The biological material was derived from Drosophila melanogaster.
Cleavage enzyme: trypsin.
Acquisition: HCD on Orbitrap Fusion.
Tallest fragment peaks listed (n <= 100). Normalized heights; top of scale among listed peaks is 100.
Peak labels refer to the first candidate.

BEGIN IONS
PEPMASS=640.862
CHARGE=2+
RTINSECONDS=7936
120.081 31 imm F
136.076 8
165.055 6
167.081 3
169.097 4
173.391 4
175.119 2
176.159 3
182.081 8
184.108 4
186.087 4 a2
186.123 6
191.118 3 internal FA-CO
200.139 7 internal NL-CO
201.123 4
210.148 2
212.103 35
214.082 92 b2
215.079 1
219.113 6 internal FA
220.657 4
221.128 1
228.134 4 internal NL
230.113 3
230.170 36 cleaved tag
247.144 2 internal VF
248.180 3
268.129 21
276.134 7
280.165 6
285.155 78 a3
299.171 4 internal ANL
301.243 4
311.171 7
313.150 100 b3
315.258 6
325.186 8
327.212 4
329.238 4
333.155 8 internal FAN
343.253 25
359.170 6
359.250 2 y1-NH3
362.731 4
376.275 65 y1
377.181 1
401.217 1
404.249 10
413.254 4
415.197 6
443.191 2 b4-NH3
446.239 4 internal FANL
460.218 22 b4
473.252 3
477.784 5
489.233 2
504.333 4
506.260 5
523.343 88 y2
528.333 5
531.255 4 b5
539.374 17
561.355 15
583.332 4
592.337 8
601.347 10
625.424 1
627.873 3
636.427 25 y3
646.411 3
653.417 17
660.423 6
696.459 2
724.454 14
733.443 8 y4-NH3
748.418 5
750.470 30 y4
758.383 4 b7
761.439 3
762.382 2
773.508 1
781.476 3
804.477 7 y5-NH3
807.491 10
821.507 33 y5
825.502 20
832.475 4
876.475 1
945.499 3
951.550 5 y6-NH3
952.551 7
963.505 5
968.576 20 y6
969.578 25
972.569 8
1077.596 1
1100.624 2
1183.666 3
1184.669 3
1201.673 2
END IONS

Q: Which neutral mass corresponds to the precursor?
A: Subtract 1.00728 from the m/z and multiply the result by 2: 1279.709 Da.

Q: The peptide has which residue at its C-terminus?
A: K, that is, lysine.

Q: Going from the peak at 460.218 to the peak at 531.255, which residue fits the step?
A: The distance between the peaks is 71.037, which fits the residue mass of alanine (A), 71.037.

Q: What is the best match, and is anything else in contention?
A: [+42.0106]-GNVFANLFK[+229.1629]
Certainty: 99%
Runners-up: none

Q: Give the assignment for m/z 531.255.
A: The m/z 531.255 peak is b5, meaning the first 5 residues (GNVFA), charge 1+.

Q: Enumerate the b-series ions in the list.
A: b2, b3, b4, b5 and b7.